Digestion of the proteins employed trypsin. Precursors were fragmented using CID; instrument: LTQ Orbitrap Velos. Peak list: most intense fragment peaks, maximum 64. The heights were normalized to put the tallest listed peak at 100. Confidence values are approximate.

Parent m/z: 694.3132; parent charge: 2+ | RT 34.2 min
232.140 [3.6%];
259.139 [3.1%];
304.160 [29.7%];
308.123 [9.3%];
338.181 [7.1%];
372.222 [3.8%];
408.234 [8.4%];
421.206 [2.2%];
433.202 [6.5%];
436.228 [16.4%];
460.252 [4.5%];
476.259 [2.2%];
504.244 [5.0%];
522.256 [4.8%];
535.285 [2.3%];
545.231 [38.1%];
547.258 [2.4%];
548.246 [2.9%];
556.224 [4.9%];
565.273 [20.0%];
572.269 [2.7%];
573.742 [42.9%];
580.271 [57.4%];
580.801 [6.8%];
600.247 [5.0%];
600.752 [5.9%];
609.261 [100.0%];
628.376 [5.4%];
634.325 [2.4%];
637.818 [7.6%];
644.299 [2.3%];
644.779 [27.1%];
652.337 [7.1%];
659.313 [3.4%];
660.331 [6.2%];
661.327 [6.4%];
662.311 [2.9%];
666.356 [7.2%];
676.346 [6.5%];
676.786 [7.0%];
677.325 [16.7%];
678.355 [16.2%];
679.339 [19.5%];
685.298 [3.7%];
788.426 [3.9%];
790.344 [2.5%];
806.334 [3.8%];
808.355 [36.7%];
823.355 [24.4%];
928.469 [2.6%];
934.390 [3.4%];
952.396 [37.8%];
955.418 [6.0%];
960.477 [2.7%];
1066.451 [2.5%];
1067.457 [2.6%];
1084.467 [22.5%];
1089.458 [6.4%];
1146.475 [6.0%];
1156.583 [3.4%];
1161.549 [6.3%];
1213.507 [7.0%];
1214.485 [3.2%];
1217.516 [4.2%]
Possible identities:
#1 VAAGHEQDFEER (prob. 99%)
Elemental formula: C58H86N18O22; Theoretical neutral mass: 1386.6164 Da; Matched intensity: 71%
Identified fragments:
232.140 [3.6%] [unassigned];
259.139 [3.1%] [unassigned];
304.160 [29.7%] [y2];
308.123 [9.3%] [unassigned];
338.181 [7.1%] [unassigned];
372.222 [3.8%] [unassigned];
408.234 [8.4%] [a5];
421.206 [2.2%] [unassigned];
433.202 [6.5%] [y3];
436.228 [16.4%] [b5];
460.252 [4.5%] [unassigned];
476.259 [2.2%] [unassigned];
504.244 [5.0%] [unassigned];
522.256 [4.8%] [unassigned];
535.285 [2.3%] [unassigned];
545.231 [38.1%] [y8^2];
547.258 [2.4%] [b6-H2O];
548.246 [2.9%] [unassigned];
556.224 [4.9%] [unassigned];
565.273 [20.0%] [b6];
572.269 [2.7%] [unassigned];
573.742 [42.9%] [y9^2];
580.271 [57.4%] [y4];
580.801 [6.8%] [unassigned];
600.247 [5.0%] [unassigned];
600.752 [5.9%] [y10-NH3^2];
609.261 [100.0%] [y10^2];
628.376 [5.4%] [unassigned];
634.325 [2.4%] [unassigned];
637.818 [7.6%] [unassigned];
644.299 [2.3%] [unassigned];
644.779 [27.1%] [y11^2];
652.337 [7.1%] [unassigned];
659.313 [3.4%] [unassigned];
660.331 [6.2%] [unassigned];
661.327 [6.4%] [unassigned];
662.311 [2.9%] [unassigned];
666.356 [7.2%] [unassigned];
676.346 [6.5%] [unassigned];
676.786 [7.0%] [unassigned];
677.325 [16.7%] [unassigned];
678.355 [16.2%] [unassigned];
679.339 [19.5%] [unassigned];
685.298 [3.7%] [unassigned];
788.426 [3.9%] [unassigned];
790.344 [2.5%] [b8-H2O];
806.334 [3.8%] [y6-NH3];
808.355 [36.7%] [b8];
823.355 [24.4%] [y6];
928.469 [2.6%] [unassigned];
934.390 [3.4%] [y7-H2O];
952.396 [37.8%] [y7];
955.418 [6.0%] [b9];
960.477 [2.7%] [unassigned];
1066.451 [2.5%] [b10-H2O];
1067.457 [2.6%] [b10-H2O iso1];
1084.467 [22.5%] [b10];
1089.458 [6.4%] [y8];
1146.475 [6.0%] [y9];
1156.583 [3.4%] [unassigned];
1161.549 [6.3%] [unassigned];
1213.507 [7.0%] [b11];
1214.485 [3.2%] [unassigned];
1217.516 [4.2%] [y10]